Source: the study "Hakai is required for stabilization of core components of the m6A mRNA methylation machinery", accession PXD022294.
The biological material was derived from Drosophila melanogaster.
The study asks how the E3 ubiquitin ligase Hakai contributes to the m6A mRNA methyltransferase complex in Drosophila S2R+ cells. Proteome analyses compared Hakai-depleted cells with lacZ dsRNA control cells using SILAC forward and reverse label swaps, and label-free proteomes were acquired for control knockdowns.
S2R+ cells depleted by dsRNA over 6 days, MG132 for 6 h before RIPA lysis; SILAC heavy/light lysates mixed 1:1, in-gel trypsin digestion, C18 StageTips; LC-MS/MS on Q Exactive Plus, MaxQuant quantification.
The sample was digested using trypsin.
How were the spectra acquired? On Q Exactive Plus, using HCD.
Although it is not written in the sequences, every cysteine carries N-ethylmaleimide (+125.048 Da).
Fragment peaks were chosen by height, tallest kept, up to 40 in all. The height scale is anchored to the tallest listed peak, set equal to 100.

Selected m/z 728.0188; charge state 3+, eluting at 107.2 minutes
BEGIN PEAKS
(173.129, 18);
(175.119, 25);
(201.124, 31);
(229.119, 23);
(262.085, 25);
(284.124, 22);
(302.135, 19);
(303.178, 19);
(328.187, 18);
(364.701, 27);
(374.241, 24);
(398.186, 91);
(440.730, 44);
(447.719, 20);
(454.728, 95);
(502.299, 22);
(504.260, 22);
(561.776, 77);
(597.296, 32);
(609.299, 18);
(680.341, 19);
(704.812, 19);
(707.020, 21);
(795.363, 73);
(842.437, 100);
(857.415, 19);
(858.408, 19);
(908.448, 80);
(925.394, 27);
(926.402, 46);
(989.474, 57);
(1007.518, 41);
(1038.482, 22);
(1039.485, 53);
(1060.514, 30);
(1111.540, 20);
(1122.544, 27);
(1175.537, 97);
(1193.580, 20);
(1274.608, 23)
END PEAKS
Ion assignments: y3 +NIK at 374.241 | y4 +Q at 502.299 | y6++ +PE at 364.701 | y7 +N at 842.437 | y8 +M[+15.9949] at 989.474 | y9 +A at 1060.514 | y10 +D at 1175.537 | y11 +V at 1274.608 | b5 at 609.299 | b6 +A at 680.341 | b7 +D at 795.363 | b7++ at 398.186 | b8 +I at 908.448 | b8++ at 454.728 | b9 +V at 1007.518 | b9++ at 504.260 | b10 +D at 1122.544 | b10++ at 561.776 | b11 +A at 1193.580 | b11++ at 597.296 | y10-CH4SO at 1111.540 | internal DI-CO at 201.124 | internal DI at 229.119 | internal M[+15.9949]N at 262.085 | internal DIV at 328.187
Best candidate: HKEDVADIVDAM[+15.9949]NPEQNIK (confidence 0.99)
Modified residues: oxidation on M12
Monoisotopic mass: 2181.0372 Da
Cleavages seen: 11 of 18
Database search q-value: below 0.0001
Observed mass: 2181.035 Da
Residues whose order the peaks leave open: H1-V5, P14-E15, N17-K19